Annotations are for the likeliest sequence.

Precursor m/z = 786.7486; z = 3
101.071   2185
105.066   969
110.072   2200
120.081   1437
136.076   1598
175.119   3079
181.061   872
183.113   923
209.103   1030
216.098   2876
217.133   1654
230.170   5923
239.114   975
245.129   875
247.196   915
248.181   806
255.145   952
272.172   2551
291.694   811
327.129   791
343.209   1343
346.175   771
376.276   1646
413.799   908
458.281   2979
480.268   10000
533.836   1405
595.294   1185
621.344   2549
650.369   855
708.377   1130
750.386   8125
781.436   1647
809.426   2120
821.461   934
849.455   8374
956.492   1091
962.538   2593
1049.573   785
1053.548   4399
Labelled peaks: 480.27: y4; 849.46: b4; 750.39: b3; 230.17: whole tag; 1053.55: y9; 175.12: y1; 458.28: b1; 216.10: int. SQ; 962.54: b5; 272.17: y2; 621.34: b2; 110.07: immonium H; 101.07: immonium Q; 809.43: y7; 217.13: int. PF-28; 136.08: immonium Y; 120.08: immonium F; 343.21: y3; 595.29: y5; 708.38: y6; 956.49: y8; 209.10: int. HA; 255.15: y2-17; 821.46: a4; 245.13: int. PF; 1049.57: b6; 346.18: int. PFT
First choice: (tmt)-K(succ)YEVLSQQPFTLDHAPR
Confidence: strong
Alternatives: nothing close
Modified residues: a TMT 6/10/11-plex tag on the N-terminus and succinylation on K1 | Share of listed intensity explained: 85%

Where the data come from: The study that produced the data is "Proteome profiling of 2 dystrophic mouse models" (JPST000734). The material is from Mus musculus. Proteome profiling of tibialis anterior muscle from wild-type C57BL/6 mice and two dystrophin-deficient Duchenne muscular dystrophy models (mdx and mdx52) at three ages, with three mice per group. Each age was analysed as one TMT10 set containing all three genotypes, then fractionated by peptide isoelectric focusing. Sample details: strain: C57BL/6 background; material: tibialis anterior muscle; health: mixed: healthy and Duchenne muscular dystrophy models; multiplexed genotypes: wild type, mdx, mdx52 (3 mice each); fraction: IEF fraction 56. The enzyme used for digestion was trypsin. Acquisition details: instrument Q Exactive, fragmentation HCD.